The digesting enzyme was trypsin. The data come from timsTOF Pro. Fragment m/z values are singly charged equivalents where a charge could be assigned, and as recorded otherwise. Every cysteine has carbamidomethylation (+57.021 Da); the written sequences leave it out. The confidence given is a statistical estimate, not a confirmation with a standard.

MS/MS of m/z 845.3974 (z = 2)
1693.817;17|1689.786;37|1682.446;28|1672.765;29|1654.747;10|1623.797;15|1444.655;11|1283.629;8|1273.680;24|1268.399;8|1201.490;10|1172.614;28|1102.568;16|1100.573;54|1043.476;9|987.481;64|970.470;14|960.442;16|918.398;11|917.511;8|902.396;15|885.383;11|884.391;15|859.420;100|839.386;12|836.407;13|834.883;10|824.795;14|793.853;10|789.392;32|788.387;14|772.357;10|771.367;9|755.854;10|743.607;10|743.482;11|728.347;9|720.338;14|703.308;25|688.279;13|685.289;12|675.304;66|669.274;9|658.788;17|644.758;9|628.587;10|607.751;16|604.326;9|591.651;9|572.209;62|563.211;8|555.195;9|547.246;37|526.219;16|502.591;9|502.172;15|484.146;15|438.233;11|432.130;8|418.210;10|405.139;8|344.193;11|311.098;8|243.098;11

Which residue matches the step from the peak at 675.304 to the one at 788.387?
Spacing 113.083 -> leucine or isoleucine (L/I), residue mass 113.084.

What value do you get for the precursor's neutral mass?
It is 1688.780 Da, since (m/z − 1.00728) × 2 gives that value.

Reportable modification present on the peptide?
Yes, it bears oxidation on M2.

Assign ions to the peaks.
418.21 y3; 547.25 y4; 572.21 b5-H2O; 675.30 y5; 685.29 b6-H2O; 703.31 b6; 771.37 y6-NH3; 772.36 y13-NH3^2+; 788.39 y6; 859.42 y7; 884.39 b8-H2O; 885.38 b8-NH3; 902.40 b8; 970.47 y8-NH3; 987.48 y8; 1100.57 y9; 1689.79 precursor

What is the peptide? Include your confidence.
  EM(ox)NQALQALQEENR	confident, 99%

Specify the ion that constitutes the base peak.
m/z 859.420 represents y7, namely the last 7 residues (ALQEENR), charge 1+.

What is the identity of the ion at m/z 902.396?
The peak at m/z 902.396 comes from b8, that is, the first 8 residues (EMNQALQA), charge 1+.

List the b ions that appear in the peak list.
b6 and b8.

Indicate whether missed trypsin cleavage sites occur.
None.